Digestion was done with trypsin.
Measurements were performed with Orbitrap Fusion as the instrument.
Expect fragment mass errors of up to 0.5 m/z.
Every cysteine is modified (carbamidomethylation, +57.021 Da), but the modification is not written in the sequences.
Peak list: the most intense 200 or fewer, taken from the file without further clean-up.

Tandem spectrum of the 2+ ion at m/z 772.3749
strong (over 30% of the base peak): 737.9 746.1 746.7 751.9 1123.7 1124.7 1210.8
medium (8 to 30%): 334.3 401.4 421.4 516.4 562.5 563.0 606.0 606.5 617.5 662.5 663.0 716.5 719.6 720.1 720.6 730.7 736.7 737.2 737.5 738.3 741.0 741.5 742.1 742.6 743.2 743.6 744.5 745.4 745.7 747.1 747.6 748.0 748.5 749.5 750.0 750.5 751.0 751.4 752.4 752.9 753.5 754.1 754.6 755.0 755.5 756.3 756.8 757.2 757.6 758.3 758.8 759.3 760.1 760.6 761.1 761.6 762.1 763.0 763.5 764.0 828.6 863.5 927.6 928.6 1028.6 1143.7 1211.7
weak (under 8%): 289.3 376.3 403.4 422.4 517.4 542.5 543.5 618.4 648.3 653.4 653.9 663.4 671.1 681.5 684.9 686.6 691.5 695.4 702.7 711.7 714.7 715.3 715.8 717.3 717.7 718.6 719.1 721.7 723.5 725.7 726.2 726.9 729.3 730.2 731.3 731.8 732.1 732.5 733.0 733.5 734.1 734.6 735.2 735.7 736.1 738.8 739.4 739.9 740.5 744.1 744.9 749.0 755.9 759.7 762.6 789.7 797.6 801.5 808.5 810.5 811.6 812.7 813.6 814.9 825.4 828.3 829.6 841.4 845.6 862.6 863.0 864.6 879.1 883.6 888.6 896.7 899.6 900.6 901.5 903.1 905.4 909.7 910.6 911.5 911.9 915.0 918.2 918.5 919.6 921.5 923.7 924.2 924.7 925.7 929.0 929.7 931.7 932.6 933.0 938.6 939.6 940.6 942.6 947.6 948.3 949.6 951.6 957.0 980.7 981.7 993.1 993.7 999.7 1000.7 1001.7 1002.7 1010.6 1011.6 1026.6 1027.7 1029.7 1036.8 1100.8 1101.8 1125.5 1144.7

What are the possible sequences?
GYLSPYFVTDPER
Confidence in the match: 99%

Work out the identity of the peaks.
1123.7 y9 | 1124.7 y9 isotope | 1210.8 y10 | 763.5 p-H2O++ | 617.5 y5 | 1211.7 y10 isotope | 606.0 y10++ | 401.4 y3 | 421.4 b4 | 716.5 y6 | 562.5 y9++ | 1143.7 b10 | 516.4 y4 | 927.6 b8 | 863.5 y7 | 662.5 y11++ | 1028.6 b9 | 828.6 b7 | 334.3 b3 | 928.6 b8 isotope | 1144.7 b10 isotope | 1026.6 y8 | 1029.7 b9 isotope | 618.4 y5 isotope | 864.6 y7 isotope | 681.5 b6 | 403.4 b4-H2O | 1027.7 y8 isotope | 1010.6 b9-H2O | 517.4 y4 isotope | 422.4 b4 isotope

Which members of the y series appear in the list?
y3, y4, y5, y6, y7, y8, y9, y10 and y11.

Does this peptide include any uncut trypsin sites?
None were missed.

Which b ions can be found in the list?
b3, b4, b6, b7, b8, b9 and b10.